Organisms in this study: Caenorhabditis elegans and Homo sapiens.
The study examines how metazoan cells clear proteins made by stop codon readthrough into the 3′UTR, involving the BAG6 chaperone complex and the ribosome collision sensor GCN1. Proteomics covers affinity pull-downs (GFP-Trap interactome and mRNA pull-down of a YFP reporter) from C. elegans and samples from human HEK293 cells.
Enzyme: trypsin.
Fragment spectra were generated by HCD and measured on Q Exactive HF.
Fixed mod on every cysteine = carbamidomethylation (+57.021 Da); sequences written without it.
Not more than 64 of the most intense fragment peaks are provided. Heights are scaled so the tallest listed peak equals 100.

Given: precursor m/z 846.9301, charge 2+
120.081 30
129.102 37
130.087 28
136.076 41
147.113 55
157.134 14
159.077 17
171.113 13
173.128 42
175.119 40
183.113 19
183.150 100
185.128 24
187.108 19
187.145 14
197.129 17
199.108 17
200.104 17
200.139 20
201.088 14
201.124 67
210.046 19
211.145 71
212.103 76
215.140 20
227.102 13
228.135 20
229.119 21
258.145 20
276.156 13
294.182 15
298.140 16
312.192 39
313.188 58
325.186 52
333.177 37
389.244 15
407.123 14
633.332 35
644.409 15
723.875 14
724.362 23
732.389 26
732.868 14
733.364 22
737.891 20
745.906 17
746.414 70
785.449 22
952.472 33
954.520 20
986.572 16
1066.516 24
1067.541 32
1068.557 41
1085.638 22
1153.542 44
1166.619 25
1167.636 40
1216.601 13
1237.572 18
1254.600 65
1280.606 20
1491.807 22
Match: DIPLTSNGYVSNVGEK (99%)
Chemical formula: C73H117N19O27
Explained intensity: 33%
Protein: Integrin alpha ina-1 (ina-1, Q03600)
Protein's organism: Caenorhabditis elegans
Neutral mass: 1691.846 Da
Order not shown by the fragments: D1-I2, P3-L4, G8-Y9, V10-V13
Marked peaks: y1 +K 147.113; y2 +E 276.156; y3 +G 333.177; y7 732.389; y9 +GY 952.472; y10 +N 1066.516; y11 +S 1153.542; y12 +T 1254.600; y14 2+ +PL 732.868; b2 +DI 229.119; y1-H2O 129.102; y1-NH3 130.087; y2-H2O 258.145; y12-NH3 1237.572; a2 201.124; internal-PLT-H2O 294.182; internal-PLT 312.192; immonium Y 136.076; y14 2+ 13C 733.364